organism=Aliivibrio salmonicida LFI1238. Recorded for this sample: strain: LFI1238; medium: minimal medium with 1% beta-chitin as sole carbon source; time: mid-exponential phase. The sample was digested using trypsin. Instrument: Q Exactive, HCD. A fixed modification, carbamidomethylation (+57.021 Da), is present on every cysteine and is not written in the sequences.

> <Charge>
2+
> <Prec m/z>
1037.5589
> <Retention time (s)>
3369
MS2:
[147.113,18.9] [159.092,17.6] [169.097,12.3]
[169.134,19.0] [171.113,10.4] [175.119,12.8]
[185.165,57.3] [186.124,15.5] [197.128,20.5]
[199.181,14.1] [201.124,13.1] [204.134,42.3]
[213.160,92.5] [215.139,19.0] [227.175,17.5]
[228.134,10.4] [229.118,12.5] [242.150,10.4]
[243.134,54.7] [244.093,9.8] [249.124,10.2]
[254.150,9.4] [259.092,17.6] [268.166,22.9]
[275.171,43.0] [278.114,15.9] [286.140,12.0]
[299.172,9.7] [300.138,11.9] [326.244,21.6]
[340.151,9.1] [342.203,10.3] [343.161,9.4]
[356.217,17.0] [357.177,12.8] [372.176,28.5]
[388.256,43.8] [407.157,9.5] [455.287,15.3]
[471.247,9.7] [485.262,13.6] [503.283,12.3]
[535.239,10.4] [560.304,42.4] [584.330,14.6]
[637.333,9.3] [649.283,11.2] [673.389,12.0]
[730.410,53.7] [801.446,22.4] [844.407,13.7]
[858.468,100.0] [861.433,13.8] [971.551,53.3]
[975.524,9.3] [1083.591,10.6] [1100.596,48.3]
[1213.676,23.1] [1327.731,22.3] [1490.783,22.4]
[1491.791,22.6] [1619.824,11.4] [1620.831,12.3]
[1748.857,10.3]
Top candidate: VLLEEYNLEIGAGLGDLAGK
Probability correct: 99%
Molecular formula: C93H152N22O31 | Calculated monoisotopic mass: 2073.0994 Da | Error: +1.9 ppm | Share of listed intensity explained: 85% | Backbone bonds with an ion: 18 of 19 | Precursor neutral mass: 2073.103 Da
Ions assigned: 147.113 y1 +K, 204.134 y2 +G, 275.171 y3 +A, 388.256 y4 +L, 503.283 y5 +D, 560.304 y6 +G, 673.389 y7 +L, 730.410 y8 +G, 801.446 y9 +A, 858.468 y10 +G, 971.551 y11 +I, 1100.596 y12 +E, 1213.676 y13 +L, 1327.731 y14 +N, 1490.783 y15 +Y, 1619.824 y16 +E, 1748.857 y17 +E, 213.160 b2 +VL, 326.244 b3 +L, 455.287 b4 +E, 584.330 b5 +E, 861.433 b7 +YN, 186.124 y2-18, 844.407 b7-17, 185.165 a2, 171.113 int(IG), 199.181 int(LL-28), 201.124 int(DL-28), 215.139 int(LE-28), 227.175 int(LL), 228.134 int(NL), 229.118 int(DL), 242.150 int(IGA), 243.134 int(LE), 259.092 int(EE), 278.114 int(YN), 286.140 int(LGD), 299.172 int(IGAG), 343.161 int(GLGD), 356.217 int(LLE), 357.177 int(NLE), 372.176 int(LEE), 407.157 int(EYN), 485.262 int(LLEE), 535.239 int(LEEY), 1491.791 y15 iso1, 1620.831 y16 iso1